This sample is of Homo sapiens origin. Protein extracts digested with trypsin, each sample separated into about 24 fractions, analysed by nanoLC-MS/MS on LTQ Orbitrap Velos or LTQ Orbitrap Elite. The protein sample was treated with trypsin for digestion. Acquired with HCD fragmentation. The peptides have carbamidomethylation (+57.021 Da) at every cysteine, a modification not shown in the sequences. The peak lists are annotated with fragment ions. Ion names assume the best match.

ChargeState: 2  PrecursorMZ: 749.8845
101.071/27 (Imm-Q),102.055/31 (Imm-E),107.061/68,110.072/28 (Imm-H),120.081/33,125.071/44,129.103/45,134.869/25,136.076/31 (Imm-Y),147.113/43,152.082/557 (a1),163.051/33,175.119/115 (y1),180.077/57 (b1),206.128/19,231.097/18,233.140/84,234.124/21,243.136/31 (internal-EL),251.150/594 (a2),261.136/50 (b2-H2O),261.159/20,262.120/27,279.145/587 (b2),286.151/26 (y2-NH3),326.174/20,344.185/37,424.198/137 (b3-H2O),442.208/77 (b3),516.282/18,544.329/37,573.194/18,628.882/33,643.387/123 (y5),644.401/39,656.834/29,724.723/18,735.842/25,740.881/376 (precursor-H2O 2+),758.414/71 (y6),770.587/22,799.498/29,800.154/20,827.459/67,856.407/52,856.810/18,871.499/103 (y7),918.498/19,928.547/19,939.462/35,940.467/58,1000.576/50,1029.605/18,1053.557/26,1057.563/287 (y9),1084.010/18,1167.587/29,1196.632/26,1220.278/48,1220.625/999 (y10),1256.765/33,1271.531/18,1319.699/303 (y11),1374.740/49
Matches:
  [+42.0106]-HVYGELDVQIQR (99%)
Modifications: acetylation on the N-terminus; Molecular formula: C66H103N19O21; Mass error: -2.1 ppm; Organism: Homo sapiens; Neutral mass: 1497.754 Da